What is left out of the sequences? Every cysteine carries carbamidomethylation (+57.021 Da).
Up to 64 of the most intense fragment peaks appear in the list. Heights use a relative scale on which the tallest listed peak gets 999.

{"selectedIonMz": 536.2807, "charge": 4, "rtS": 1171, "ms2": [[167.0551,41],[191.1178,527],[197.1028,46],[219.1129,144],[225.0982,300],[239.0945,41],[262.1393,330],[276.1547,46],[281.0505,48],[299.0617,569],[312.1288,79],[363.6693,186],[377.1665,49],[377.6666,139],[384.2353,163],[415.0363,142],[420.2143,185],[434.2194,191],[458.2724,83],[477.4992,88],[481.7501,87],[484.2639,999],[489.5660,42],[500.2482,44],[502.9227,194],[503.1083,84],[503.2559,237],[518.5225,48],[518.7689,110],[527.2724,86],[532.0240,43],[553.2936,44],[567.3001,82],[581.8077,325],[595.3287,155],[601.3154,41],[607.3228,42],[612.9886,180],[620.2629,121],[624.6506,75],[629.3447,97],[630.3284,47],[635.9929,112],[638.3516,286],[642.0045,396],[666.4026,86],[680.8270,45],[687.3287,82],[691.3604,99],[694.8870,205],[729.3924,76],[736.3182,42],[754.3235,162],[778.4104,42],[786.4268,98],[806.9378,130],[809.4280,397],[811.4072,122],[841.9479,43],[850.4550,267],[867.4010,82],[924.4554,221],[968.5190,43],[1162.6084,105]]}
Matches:
1) AFSHSSHLIGHQRIHTGEK (0.99)
PTMs: none; Molecular formula: C93H144N32O27; Monoisotopic mass: 2141.0879 Da; Precursor mass error: +2.7 ppm; From protein: Zinc finger protein with KRAB and SCAN domains 8 (ZKSCAN8, Q15776); Protein positions: 442-460
Annotation: 276.1547 [y2] | 434.2194 [y4] | 968.5190 [y8] | 553.2936 [y9^2] | 1162.6084 [y10] | 581.8077 [y10^2] | 638.3516 [y11^2] | 694.8870 [y12^2] | 806.9378 [y14^2] | 850.4550 [y15^2] | 567.3001 [y15^3] | 612.9886 [y16^3] | 642.0045 [y17^3] | 518.5225 [y18^4] | 219.1129 [b2] | 754.3235 [b7] | 377.6666 [b7^2] | 867.4010 [b8] | 786.4268 [b14^2] | 629.3447 [y11-18^2] | 841.9479 [y15-17^2] | 736.3182 [b7-18] | 481.7501 [b9-18^2] | 191.1178 [a2] | 532.0240 [p-17^4] | 312.1288 [SHS internal] | 518.7689 [y18^4 isotope]

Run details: Taxon: Homo sapiens. The sample: strain: U2OS; treatment: untreated; time: 0 h; extract: His10-SUMO-2 conjugate purification (denaturing). Peptides were produced with trypsin as the protease. The data were collected using HCD fragmentation.